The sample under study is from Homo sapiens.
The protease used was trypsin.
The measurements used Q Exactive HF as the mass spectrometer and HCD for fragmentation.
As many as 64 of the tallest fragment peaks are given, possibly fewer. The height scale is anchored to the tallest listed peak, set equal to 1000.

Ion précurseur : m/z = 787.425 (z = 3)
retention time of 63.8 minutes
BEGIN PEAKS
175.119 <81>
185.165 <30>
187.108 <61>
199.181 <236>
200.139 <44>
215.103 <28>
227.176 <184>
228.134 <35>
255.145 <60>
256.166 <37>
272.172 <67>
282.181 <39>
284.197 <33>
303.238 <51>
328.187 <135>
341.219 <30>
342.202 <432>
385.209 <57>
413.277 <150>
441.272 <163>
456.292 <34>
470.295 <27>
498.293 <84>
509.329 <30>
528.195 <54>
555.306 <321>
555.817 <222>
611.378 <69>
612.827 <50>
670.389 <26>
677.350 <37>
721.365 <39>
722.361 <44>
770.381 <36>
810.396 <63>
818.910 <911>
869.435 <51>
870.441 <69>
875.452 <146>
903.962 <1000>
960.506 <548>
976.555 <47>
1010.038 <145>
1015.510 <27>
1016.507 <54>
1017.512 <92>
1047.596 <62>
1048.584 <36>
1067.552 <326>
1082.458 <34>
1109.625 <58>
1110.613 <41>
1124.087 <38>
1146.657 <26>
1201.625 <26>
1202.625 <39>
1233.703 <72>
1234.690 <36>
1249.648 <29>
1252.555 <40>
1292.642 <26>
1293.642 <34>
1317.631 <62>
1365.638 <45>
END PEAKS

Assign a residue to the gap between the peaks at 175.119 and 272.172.
A residue mass of 97.053, that of proline (P), matches the observed gap of 97.053.

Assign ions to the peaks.
y1 = 175.119, y2 = 272.172, y4 = 456.292, y6 = 670.389, y9 = 1109.625, y10++ = 612.827, y11++ = 677.350, y13++ = 770.381, y14++ = 818.910, y15++ = 875.452, y16++ = 903.962, y17++ = 960.506, y18++ = 1010.038, y19++ = 1067.552, y20++ = 1124.087, b2 = 227.176, b3 = 342.202, b4 = 441.272, b6 = 611.378, y2-NH3 = 255.145, y14-NH3++ = 810.396, a2 = 199.181, a4 = 413.277, internal-DV-CO = 187.108, internal-DV = 215.103, internal-ALP = 282.181, internal-IGL = 284.197, internal-LDV = 328.187, internal-DVIG = 385.209, internal-PGEED = 528.195

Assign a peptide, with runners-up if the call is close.
#1 ILDVIGLPGEEDWPRDVALPR: 99%